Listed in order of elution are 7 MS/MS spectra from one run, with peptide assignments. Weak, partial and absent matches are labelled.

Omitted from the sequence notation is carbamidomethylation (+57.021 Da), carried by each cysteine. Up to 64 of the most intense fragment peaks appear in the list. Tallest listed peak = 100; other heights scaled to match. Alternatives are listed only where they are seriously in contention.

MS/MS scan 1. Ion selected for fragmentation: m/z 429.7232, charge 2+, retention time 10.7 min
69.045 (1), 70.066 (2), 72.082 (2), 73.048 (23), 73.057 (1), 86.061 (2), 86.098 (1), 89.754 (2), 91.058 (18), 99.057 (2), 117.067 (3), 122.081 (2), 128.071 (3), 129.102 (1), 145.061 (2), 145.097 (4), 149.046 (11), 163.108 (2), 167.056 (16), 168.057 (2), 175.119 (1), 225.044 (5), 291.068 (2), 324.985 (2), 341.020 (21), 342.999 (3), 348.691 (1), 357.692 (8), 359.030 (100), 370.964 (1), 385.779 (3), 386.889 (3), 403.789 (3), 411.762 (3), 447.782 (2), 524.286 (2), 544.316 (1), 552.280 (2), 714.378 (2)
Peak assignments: none
Putative peptide: no reliable match

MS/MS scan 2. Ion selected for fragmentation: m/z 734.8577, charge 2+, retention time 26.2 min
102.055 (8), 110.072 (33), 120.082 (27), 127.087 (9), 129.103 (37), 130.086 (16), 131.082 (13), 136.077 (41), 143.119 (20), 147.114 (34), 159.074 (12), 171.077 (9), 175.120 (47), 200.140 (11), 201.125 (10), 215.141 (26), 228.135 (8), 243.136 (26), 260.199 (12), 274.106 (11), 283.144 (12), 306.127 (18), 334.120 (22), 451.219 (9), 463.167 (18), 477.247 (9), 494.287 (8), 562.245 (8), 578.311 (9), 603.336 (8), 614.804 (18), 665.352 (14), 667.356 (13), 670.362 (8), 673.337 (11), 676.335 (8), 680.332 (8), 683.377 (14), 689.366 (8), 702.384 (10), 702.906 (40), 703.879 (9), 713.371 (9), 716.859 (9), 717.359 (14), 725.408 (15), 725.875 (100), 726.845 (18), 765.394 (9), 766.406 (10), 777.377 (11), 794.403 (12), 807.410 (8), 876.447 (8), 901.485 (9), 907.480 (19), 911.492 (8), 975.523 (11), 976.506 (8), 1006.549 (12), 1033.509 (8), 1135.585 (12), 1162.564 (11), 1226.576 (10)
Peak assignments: y1+ = 147.114, y5+ = 578.311, y6+ = 665.352, y7+ = 794.403, y8+ = 907.480, y9+ = 1006.549, y10+ = 1135.585, b2+ = 334.120, b3+ = 463.167, b4+ = 562.245, y1-H2O+ = 129.103, y1-NH3+ = 130.086, y7-NH3+ = 777.377, a2+ = 306.127, Imm-E = 102.055
Putative peptide: M(ox)WEVLESTTQTK
Conf.: probable, 90%
Lower-ranked matches: nothing close

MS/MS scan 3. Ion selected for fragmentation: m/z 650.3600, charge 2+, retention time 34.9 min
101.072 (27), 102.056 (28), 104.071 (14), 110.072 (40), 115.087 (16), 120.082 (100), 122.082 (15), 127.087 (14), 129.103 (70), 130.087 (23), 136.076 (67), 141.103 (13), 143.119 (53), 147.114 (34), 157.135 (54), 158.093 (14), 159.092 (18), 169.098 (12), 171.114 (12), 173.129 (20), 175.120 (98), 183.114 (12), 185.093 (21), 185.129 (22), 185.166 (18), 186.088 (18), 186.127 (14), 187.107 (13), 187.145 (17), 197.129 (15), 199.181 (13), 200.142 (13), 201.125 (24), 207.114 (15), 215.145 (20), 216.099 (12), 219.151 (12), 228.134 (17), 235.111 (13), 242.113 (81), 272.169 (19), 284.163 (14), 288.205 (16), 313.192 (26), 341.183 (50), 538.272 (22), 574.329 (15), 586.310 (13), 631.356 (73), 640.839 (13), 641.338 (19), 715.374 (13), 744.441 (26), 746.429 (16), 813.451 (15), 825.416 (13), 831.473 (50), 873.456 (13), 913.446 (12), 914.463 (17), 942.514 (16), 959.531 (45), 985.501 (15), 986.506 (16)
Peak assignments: y1+ = 175.120, y2+ = 288.205, y6+ = 574.329, y7+ = 631.356, y8+ = 744.441, y9+ = 831.473, y10+ = 959.531, b2+ = 185.093, b3+ = 242.113, b4+ = 341.183, y1-NH3+ = 158.093, y10-NH3+ = 942.514, internal GGT = 216.099, internal LGG = 228.134, Imm-Q = 101.072
Putative peptide: (fo)-VGGVQSLGGTGALR
Conf.: probable, 90%
Lower-ranked matches: nothing close

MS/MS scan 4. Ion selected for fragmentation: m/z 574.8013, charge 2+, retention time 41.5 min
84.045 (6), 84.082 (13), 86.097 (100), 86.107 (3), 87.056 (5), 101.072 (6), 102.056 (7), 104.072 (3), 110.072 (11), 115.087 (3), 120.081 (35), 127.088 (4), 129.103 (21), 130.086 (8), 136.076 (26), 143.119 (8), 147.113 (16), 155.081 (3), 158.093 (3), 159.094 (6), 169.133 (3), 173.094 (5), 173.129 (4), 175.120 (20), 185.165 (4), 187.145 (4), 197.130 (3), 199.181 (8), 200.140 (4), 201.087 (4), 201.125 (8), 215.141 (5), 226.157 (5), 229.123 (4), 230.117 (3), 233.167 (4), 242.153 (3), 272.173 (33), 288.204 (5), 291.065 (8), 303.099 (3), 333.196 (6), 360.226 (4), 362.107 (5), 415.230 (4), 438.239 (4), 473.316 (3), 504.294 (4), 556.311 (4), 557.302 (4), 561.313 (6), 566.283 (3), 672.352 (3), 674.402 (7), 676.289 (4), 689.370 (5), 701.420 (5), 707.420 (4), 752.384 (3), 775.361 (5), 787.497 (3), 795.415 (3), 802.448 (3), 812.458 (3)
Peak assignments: y1+ = 147.113, y5+ = 561.313, y6+ = 674.402, y7+ = 787.497, b2+ = 291.065, b3+ = 362.107, y1-H2O+ = 129.103, y1-NH3+ = 130.086, prec-NH3++ = 566.283, Imm-E-H2O = 84.045, Imm-K-NH3 = 84.082, Imm-L/I = 86.097, Imm-E = 102.056
Putative peptide: (fo)-M(ox)DAILTEAIK
Conf.: uncertain, 40%
Lower-ranked matches: another sequence or form (uncertain, 60%)

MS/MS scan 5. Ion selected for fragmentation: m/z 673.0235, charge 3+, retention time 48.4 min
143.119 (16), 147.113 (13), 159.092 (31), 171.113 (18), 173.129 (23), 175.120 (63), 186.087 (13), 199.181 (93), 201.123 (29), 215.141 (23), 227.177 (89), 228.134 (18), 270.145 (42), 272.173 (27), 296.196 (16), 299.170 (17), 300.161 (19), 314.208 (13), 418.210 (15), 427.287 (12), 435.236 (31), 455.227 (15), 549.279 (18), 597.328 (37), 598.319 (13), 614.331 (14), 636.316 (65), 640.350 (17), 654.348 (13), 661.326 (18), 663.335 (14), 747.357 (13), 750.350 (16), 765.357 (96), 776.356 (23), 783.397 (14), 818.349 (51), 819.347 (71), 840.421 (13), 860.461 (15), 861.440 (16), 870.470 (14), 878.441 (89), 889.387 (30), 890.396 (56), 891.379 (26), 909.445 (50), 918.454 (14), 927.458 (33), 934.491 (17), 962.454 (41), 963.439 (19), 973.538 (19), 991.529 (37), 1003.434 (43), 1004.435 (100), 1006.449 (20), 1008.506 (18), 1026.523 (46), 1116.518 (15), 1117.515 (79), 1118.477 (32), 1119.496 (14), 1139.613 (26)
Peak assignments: y1+ = 175.120, y3+ = 435.236, y4+ = 549.279, y5+ = 636.316, y6+ = 765.357, y7+ = 878.441, y8+ = 991.529, b5+ = 597.328, b5++ = 299.170, b6+ = 783.397, b7+ = 840.421, b8+ = 927.458, b9+ = 1026.523, b10+ = 1139.613, y3-NH3+ = 418.210, y6-H2O+ = 747.357, b8-H2O+ = 909.445, b8-H2O++ = 455.227, b9-H2O+ = 1008.506, Imm-W = 159.092
Putative peptide: K(me)DPELWGSVLLESNPYR
Conf.: favoured, 80%
Lower-ranked matches: another sequence or form (outside chance, 20%)

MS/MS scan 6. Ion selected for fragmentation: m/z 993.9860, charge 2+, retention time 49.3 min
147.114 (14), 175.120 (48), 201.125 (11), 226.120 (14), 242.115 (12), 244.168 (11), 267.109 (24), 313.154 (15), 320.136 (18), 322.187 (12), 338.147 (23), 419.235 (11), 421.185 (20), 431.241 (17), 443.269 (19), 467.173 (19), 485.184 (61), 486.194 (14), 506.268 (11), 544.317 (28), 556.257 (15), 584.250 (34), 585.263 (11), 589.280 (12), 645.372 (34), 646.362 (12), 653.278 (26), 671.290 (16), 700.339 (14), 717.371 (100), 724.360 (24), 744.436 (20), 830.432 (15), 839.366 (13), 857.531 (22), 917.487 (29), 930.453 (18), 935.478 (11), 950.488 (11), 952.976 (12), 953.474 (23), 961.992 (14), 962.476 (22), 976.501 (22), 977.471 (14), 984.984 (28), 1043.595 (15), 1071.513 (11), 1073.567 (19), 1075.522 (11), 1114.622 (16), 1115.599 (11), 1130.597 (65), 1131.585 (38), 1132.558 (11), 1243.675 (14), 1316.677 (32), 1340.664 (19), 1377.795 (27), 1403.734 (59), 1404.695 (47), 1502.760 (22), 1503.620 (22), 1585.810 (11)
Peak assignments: y1+ = 175.120, y2+ = 322.187, y3+ = 419.235, y4+ = 506.268, y6+ = 717.371, y8+ = 917.487, y10+ = 1073.567, y11+ = 1130.597, y12+ = 1316.677, y13+ = 1403.734, y14+ = 1502.760, b2+ = 267.109, b3+ = 338.147, b4+ = 485.184, b5+ = 584.250, b6+ = 671.290, y6-NH3+ = 700.339, y15-CH4SO+ = 1585.810, b3-H2O+ = 320.136, b4-CH4SO+ = 421.185, b4-H2O+ = 467.173, b6-H2O+ = 653.278, b7-H2O+ = 839.366, a5+ = 556.257, prec-H2O++ = 984.984, internal SI = 201.125
Putative peptide: (fo)-HTAM(ox)VSWGGVSIPNSPFR
Conf.: probable, 90%
Lower-ranked matches: nothing close

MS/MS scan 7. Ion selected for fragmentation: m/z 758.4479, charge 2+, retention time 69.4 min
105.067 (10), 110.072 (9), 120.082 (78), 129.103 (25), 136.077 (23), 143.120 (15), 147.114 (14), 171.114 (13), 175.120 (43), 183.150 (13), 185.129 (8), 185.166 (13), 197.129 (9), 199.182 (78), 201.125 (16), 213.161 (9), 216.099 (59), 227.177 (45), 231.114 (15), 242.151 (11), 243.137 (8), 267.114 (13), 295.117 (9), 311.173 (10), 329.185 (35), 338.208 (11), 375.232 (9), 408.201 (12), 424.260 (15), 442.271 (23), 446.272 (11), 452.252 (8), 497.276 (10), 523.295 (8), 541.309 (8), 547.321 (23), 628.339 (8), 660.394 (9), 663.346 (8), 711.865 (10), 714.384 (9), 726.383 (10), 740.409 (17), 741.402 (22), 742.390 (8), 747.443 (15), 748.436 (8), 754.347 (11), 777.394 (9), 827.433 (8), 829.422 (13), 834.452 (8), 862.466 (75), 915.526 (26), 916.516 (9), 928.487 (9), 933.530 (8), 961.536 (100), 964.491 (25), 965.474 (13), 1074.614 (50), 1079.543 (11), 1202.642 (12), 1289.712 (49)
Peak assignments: y1+ = 175.120, y3+ = 375.232, y4+ = 446.272, y5+ = 547.321, y7+ = 747.443, y8+ = 862.466, y9+ = 961.536, y10+ = 1074.614, y12+ = 1289.712, b2+ = 227.177, b4+ = 442.271, b4-H2O+ = 424.260, a2+ = 199.182, internal IV-CO = 185.166, internal IS = 201.125, internal IV = 213.161, internal SQ = 216.099, internal QI = 242.151, internal ISQ-H2O = 311.173, internal ISQ = 329.185
Putative peptide: LISQIVS(fo)SITASLR
Conf.: probable, 85%
Lower-ranked matches: another sequence or form (outside chance, 15%)

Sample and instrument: Species: Homo sapiens. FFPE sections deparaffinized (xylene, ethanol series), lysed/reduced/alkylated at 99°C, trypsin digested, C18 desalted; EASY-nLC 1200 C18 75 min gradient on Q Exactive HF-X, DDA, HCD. Recorded for this sample: material: kidney biopsy, formalin-fixed paraffin-embedded; clinical group: focal segmental glomerulosclerosis (children). Proteins were cut into peptides with trypsin. MS2 fragmentation method: HCD.